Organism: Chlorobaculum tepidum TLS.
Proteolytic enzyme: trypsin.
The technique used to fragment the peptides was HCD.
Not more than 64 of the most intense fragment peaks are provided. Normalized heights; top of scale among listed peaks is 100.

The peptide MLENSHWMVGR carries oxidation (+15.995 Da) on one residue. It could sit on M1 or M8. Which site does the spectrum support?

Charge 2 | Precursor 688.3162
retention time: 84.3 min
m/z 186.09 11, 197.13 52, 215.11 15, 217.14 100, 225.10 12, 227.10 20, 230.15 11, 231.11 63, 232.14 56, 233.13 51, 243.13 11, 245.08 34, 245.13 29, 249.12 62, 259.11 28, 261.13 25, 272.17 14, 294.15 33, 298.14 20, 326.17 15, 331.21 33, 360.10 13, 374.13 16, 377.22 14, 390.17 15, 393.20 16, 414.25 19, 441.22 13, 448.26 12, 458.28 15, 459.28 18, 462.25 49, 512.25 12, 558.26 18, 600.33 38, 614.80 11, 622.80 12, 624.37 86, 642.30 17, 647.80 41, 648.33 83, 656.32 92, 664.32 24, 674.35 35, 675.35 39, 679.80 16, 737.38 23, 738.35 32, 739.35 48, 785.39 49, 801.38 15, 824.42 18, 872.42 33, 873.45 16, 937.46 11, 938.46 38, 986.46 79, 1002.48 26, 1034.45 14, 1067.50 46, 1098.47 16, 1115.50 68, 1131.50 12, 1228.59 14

It sits on M1: M[Oxidation]LENSHWMVGR. A fit to y5 at 648.33, y8 at 986.46 and y9 at 1115.50 is obtained with M1 and not with M8.

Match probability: 99%
Ion assignments:
197.13 → b2-CH4SO
215.11 → y2-NH3
232.14 → y2
233.13 → a2
261.13 → b2
326.17 → b3-CH4SO
331.21 → y3
390.17 → b3
393.20 → y6²⁺
462.25 → y4
558.26 → y9²⁺
614.80 → y10²⁺
648.33 → y5
656.32 → parent-CH4SO²⁺
679.80 → parent-NH3²⁺
785.39 → y6
872.42 → y7
986.46 → y8
1115.50 → y9
1228.59 → y10